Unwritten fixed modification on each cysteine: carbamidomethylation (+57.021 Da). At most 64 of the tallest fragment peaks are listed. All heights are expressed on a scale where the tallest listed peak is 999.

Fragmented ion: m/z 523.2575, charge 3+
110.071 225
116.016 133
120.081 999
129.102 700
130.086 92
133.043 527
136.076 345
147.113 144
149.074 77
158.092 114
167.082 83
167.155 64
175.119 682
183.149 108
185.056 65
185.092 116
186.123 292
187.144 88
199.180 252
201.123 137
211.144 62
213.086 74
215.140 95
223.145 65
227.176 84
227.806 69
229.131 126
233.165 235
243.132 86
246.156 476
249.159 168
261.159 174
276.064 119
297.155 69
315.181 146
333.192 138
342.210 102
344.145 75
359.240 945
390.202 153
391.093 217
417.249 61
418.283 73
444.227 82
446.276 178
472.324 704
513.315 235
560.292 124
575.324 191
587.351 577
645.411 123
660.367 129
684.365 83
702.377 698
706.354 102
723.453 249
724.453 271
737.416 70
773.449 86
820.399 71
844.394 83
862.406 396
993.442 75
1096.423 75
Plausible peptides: {"GKFLEMCDDLLAR": "almost certain, 99%"}
Modifications: only the fixed ones | Calculated mass: 1566.7534 Da | Bonds covered: 11 of 12 | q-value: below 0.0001 | Protein match: Heat shock 70 kDa protein 4 (Hspa4, Q61316) | Neutral mass: 1566.751 Da | Residues whose order the peaks leave open: G1-K2
Fragment annotation: 175.119: y1 | 246.156: y2 | 359.240: y3 | 472.324: y4 | 587.351: y5 | 702.377: y6 | 862.406: y7 | 993.442: y8 | 186.123: b2 | 333.192: b3 | 446.276: b4 | 575.324: b5 | 706.354: b6 | 158.092: y1-NH3 | 229.131: y2-NH3 | 342.210: y3-NH3 | 684.365: y6-H2O | 844.394: y7-H2O | 315.181: b3-H2O | 418.283: a4 | 199.180: internal LL-CO | 215.140: internal LE-CO | 227.176: internal LL | 233.165: internal FL-CO | 243.132: internal LE | 261.159: internal FL | 276.064: internal CD | 344.145: internal DDL | 390.202: internal FLE | 391.093: internal CDD | 120.081: Imm-F | 133.043: Imm-C(cam)

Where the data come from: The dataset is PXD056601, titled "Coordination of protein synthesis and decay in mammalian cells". Sample organism: Mus musculus. Cleaved with trypsin. Fragmentation: HCD; instrument: Orbitrap Exploris 480.